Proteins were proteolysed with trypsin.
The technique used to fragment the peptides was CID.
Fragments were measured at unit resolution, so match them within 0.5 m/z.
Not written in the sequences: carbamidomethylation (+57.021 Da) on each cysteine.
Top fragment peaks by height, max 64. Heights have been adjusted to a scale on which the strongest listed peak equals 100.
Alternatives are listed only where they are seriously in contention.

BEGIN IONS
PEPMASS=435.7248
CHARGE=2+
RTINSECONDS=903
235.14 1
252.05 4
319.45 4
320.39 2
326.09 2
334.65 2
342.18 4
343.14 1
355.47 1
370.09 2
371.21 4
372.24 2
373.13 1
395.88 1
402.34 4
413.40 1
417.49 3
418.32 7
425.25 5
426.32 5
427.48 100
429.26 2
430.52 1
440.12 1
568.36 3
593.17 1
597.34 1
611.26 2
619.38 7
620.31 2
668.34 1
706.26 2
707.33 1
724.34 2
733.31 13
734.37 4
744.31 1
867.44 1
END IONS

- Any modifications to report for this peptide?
  No, none to report.

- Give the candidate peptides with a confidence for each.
  - HNASNSLK [confident]

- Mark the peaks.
  * 733.31 = y7
* 619.38 = y6
* 734.37 = y7 iso1
* 252.05 = b2
* 724.34 = b7
* 706.26 = b7-H2O
* 620.31 = y6 iso1
* 611.26 = b6